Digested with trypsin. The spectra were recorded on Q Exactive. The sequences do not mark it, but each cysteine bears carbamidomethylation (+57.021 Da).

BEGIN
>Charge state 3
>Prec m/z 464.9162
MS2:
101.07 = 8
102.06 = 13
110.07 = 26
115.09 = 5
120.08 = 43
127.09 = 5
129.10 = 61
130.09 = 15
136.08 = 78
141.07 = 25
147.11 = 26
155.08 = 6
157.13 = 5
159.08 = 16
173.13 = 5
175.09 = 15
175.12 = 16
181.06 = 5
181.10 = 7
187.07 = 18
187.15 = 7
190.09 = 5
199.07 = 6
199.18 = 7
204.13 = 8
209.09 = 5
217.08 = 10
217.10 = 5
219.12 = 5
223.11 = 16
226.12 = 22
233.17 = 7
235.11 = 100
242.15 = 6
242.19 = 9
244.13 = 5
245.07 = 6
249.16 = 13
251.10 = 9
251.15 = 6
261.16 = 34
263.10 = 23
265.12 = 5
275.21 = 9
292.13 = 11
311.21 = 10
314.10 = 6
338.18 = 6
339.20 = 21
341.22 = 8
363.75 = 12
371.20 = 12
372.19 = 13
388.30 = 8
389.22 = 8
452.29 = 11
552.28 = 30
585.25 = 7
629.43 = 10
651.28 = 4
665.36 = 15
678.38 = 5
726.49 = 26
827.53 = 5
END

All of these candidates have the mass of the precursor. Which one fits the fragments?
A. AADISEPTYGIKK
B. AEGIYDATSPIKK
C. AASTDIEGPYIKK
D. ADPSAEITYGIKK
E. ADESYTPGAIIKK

ADESYTPGAIIKK (E). Ion types: b and y; matched: 3 for A, 3 for B, 3 for C, 4 for D and 8 for E.

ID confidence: 0.99
Peak assignments: 136.08 immonium Y | 129.10 y1-H2O | 726.49 y7 | 147.11 y1 | 226.12 int(PGA) | 339.20 int(PGAI) | 187.07 b2 | 159.08 a2 | 130.09 y1-NH3 | 102.06 immonium E | 363.75 y7^2 | 452.29 int(PGAII) | 629.43 y6 | 275.21 y2 | 388.30 y3 | 242.15 int(GAI) | 827.53 y8